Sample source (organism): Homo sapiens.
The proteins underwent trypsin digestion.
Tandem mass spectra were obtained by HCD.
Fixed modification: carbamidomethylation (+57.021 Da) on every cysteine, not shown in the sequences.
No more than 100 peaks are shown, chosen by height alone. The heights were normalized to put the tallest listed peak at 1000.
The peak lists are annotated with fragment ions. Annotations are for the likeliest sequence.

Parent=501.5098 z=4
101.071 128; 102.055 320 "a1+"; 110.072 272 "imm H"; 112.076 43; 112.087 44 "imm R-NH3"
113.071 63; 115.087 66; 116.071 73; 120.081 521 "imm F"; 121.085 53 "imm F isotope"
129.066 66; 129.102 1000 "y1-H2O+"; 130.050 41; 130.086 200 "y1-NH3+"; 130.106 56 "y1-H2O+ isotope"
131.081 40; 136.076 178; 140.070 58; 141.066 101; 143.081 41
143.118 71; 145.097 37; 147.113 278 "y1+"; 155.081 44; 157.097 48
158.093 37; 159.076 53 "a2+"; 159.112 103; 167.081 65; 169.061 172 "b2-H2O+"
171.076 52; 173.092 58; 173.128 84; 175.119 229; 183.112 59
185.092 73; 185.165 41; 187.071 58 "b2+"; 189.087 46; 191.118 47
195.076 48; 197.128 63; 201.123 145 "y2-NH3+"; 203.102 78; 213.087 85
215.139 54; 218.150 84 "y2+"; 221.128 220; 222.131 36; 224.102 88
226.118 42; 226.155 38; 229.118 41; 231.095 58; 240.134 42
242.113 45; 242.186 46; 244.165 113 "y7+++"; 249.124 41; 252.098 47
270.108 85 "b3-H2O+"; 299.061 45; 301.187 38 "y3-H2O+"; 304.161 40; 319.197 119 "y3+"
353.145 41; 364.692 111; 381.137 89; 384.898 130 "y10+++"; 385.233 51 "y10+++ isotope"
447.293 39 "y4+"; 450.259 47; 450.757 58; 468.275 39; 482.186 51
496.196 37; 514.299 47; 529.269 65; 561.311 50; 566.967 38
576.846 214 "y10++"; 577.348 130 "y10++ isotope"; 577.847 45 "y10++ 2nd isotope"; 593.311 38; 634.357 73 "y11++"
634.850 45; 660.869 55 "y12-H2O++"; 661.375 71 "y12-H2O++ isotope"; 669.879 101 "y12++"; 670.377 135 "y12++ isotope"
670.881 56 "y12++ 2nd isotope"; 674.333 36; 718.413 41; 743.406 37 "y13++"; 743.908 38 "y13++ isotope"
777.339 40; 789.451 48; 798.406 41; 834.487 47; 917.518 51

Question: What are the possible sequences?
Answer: EGTETFADHREGILKTAK (confident, 99%)

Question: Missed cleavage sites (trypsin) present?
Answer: 2 skipped, after R10 and K15.

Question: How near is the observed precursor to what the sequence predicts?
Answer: The computed m/z is 501.5103; the error is therefore -0.9 ppm.